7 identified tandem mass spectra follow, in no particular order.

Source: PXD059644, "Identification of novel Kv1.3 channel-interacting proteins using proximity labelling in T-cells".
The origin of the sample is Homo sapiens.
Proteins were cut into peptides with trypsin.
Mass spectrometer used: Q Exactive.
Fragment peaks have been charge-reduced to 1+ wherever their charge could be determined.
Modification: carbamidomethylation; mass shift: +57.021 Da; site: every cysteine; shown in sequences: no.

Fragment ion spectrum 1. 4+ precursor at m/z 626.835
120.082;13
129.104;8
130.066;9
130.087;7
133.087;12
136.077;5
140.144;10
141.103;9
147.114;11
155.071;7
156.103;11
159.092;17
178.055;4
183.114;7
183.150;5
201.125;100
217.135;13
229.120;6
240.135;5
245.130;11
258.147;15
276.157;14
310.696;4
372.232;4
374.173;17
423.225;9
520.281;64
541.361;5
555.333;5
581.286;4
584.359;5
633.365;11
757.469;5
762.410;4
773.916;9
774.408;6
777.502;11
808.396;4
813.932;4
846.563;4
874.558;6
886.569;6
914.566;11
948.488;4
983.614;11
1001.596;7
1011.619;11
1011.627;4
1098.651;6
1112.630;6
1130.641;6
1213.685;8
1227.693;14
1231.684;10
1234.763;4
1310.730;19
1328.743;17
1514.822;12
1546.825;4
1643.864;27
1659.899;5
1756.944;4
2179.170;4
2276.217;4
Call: DIPPILRPSLHSETWEIPFEK - 90%
Intensity explained: 51%
Protein: Integrin alpha-L (ITGAL, P20701)
Measured neutral mass: 2503.311 Da
Labelled peaks: 120.082 is immonium F, 129.104 is y1-H2O, 130.066 is y2-NH3++, 130.087 is y1-NH3, 147.114 is y1, 159.092 is immonium W, 201.125 is a2, 217.135 is internal-PF-CO, 229.120 is b2, 245.130 is internal-PF, 258.147 is y2-H2O, 276.157 is y2, 374.173 is internal-PFE, 423.225 is b4, 520.281 is y4, 581.286 is y9-NH3++, 633.365 is y5, 762.410 is y6, 948.488 is y7, 2179.170 is y18, 2276.217 is y19

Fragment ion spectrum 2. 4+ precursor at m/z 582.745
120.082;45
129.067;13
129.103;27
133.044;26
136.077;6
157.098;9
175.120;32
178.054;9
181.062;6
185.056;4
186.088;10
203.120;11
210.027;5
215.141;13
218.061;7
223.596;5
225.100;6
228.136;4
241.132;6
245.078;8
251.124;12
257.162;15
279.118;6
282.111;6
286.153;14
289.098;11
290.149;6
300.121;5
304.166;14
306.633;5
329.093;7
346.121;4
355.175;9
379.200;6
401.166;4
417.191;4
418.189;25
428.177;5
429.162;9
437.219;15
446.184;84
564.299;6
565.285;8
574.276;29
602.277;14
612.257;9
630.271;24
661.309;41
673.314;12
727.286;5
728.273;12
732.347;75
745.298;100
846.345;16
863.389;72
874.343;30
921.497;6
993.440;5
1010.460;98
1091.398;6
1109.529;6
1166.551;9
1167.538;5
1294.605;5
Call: RECPSDECGAGVFMASHFDR - 99%
Intensity explained: 87%
Protein: Ubiquitin-ribosomal protein eS31 fusion protein (RPS27A, P62979)
Measured neutral mass: 2326.951 Da
Labelled peaks: 120.082 is immonium F, 129.067 is internal-GA, 129.103 is internal-GV-CO, 133.044 is immonium C(cam), 157.098 is internal-GV, 175.120 is y1, 186.088 is internal-GAG, 218.061 is internal-CG, 223.596 is b3++, 225.100 is internal-SH, 228.136 is internal-AGV, 245.078 is internal-DE, 251.124 is internal-FM-CO, 279.118 is internal-FM, 282.111 is internal-PSD-H2O, 286.153 is b2, 289.098 is internal-CGA, 290.149 is y2, 300.121 is internal-PSD, 304.166 is internal-GVF, 306.633 is b5-H2O++, 346.121 is internal-CGAG, 418.189 is a3, 428.177 is b3-H2O, 429.162 is b3-NH3, 437.219 is y3, 446.184 is b3, 574.276 is y4, 602.277 is a5, 612.257 is b5-H2O, 630.271 is b5, 661.309 is y5, 727.286 is b6-H2O, 728.273 is b6-NH3, 732.347 is y6, 745.298 is b6, 846.345 is a7, 863.389 is y7, 874.343 is b7, 993.440 is y8-NH3, 1010.460 is y8, 1091.398 is b9, 1109.529 is y9, 1166.551 is y10, 1294.605 is y12

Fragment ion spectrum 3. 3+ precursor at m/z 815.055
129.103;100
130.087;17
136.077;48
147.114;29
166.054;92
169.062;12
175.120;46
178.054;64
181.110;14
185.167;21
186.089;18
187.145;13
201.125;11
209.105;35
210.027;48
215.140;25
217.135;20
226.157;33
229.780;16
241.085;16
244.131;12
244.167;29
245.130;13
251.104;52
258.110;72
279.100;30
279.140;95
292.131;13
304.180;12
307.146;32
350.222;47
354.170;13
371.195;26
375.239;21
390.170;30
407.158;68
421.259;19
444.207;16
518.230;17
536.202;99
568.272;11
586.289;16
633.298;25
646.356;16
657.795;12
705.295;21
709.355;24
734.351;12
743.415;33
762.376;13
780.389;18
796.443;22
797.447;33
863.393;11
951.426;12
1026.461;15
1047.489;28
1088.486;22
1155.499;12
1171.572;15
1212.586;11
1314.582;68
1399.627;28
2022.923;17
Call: VIHALGQSWHPEHFVCTHCK - 90%
Intensity explained: 23%
Protein: Leupaxin (LPXN, O60711)
Measured neutral mass: 2442.143 Da
Labelled peaks: 129.103 is y1-H2O, 130.087 is y1-NH3, 147.114 is y1, 185.167 is a2, 307.146 is y2, 350.222 is b3, 421.259 is b4, 444.207 is y3, 657.795 is y10++, 951.426 is y7, 1047.489 is y17++, 1088.486 is y8, 1314.582 is y10, 2022.923 is y16

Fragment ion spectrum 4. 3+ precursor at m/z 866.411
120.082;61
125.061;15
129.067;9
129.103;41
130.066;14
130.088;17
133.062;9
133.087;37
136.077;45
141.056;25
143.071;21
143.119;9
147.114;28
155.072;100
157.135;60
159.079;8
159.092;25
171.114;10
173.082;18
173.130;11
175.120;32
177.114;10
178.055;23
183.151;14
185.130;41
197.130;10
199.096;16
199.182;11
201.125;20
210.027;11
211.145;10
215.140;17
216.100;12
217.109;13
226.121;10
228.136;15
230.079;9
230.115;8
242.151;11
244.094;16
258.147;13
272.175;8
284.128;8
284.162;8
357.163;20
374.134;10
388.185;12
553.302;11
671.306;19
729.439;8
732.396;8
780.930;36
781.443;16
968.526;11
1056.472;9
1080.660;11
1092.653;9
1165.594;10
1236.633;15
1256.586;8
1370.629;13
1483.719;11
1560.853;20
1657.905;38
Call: ALGSNDPMQSILNSLEQQHEEEK - 90%
Intensity explained: 25%
Protein: Kinesin-like protein KIF13B (KIF13B, Q9NQT8)
Measured neutral mass: 2596.211 Da
Labelled peaks: 129.103 is y1-H2O, 130.088 is y1-NH3, 147.114 is y1, 157.135 is a2, 185.130 is b2, 242.151 is b3, 258.147 is y2-H2O, 357.163 is internal-PMQ, 374.134 is internal-GSND, 671.306 is y5, 1056.472 is y8, 1256.586 is y10, 1370.629 is y11, 1483.719 is y12

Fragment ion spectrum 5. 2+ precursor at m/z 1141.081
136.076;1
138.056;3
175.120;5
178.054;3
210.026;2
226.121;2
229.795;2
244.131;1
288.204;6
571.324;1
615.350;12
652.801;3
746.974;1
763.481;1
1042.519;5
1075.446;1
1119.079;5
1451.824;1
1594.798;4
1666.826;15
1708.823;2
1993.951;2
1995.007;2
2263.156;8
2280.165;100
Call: GSVVNVNPTNTRPQSDTPEIR - 90%
Intensity explained: 29%
Protein: Mitogen-activated protein kinase kinase kinase kinase 4 (MAP4K4, O95819)
Measured neutral mass: 2280.147 Da
Labelled peaks: 175.120 is y1, 226.121 is b3-H2O, 244.131 is b3, 288.204 is y2, 615.350 is y5, 1042.519 is y9, 1594.798 is y14-NH3, 1666.826 is b16, 1708.823 is y15-NH3, 1993.951 is b19

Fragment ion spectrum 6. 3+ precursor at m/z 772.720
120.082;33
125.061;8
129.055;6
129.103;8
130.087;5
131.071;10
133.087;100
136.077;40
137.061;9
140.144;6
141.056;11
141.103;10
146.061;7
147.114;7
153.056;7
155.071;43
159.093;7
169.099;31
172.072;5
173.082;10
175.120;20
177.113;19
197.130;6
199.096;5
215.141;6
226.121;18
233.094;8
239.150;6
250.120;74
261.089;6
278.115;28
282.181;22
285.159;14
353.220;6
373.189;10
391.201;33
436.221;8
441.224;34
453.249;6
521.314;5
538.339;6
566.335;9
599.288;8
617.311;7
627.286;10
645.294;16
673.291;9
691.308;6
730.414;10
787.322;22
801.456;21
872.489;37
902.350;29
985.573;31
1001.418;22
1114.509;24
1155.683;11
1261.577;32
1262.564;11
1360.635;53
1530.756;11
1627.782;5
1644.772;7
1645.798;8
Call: NYLPAINGIVFLVDCADHER - 99%
Intensity explained: 52%
Protein: Small COPII coat GTPase SAR1B (SAR1B, Q9Y6B6)
Measured neutral mass: 2315.138 Da
Labelled peaks: 120.082 is immonium F, 136.077 is immonium Y, 141.103 is internal-PA-CO, 169.099 is internal-PA, 172.072 is internal-NG, 175.120 is y1, 250.120 is a2, 261.089 is b2-NH3, 278.115 is b2, 285.159 is internal-ING, 373.189 is b3-H2O, 391.201 is b3, 441.224 is y3, 453.249 is internal-PAING, 566.335 is internal-PAINGI, 627.286 is y5, 787.322 is y6, 902.350 is y7, 1001.418 is y8, 1114.509 is y9, 1261.577 is y10, 1360.635 is y11, 1530.756 is y13, 1627.782 is y14-NH3, 1644.772 is y14

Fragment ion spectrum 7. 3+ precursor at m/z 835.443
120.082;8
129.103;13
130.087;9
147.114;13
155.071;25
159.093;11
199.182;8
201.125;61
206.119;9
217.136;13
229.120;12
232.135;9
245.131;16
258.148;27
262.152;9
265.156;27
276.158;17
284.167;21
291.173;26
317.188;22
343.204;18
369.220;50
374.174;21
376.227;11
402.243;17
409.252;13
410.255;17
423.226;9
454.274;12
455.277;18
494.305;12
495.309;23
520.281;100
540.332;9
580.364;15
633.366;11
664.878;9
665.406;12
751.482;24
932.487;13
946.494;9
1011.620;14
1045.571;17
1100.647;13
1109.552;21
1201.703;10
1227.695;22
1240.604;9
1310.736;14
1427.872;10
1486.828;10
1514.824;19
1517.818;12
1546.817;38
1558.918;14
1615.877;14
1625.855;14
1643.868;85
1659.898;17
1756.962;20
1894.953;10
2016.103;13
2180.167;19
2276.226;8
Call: DIPPILRPSLHSETWEIPFEK - 90%
Intensity explained: 29%
Protein: Integrin alpha-L (ITGAL, P20701)
Measured neutral mass: 2503.307 Da
Labelled peaks: 120.082 is immonium F, 129.103 is y1-H2O, 130.087 is y1-NH3, 147.114 is y1, 159.093 is immonium W, 201.125 is a2, 229.120 is b2, 258.148 is y2-H2O, 276.158 is y2, 317.188 is y5++, 374.174 is internal-PFE, 423.226 is b4, 520.281 is y4, 633.366 is y5, 2276.226 is y19